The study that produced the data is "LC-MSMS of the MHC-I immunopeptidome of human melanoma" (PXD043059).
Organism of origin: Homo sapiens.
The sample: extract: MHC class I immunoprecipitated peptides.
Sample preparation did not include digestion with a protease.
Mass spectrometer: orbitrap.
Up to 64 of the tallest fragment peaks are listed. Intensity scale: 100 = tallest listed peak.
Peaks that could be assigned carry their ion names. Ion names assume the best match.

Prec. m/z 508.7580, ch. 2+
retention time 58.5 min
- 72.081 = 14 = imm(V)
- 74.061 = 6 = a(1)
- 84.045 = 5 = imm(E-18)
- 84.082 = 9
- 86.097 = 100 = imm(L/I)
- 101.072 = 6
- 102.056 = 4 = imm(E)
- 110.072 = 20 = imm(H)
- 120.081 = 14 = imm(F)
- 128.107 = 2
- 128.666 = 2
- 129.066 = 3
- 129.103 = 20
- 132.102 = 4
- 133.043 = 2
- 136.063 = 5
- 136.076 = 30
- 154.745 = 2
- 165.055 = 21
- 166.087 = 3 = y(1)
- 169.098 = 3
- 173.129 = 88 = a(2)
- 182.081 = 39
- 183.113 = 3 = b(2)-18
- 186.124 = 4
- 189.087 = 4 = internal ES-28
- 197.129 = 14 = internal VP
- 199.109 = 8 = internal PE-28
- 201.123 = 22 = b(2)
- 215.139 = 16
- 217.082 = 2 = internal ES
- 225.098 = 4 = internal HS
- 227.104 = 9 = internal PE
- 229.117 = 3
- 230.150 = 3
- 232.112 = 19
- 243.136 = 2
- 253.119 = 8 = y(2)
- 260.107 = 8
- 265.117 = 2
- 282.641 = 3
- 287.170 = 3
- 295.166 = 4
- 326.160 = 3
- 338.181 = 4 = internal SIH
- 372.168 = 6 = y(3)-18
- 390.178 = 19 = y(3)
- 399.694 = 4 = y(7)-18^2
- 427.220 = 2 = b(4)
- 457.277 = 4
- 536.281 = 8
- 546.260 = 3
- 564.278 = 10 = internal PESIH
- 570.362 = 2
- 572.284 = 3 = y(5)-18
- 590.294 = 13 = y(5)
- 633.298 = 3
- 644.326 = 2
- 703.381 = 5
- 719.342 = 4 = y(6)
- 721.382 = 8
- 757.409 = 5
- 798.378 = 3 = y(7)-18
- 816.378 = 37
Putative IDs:
1) TVPESIHSF, probability 0.99
PTMs: none | Formula: C46H69N11O15 | Theoretical neutral mass: 1015.4975 Da | Mass error: +3.9 ppm | Explained intensity: 57% | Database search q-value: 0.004 | Protein match: Serine/threonine-protein kinase mTOR (MTOR, P42345) | Species: Homo sapiens | Order taken from the database: T1-V2, S5-I6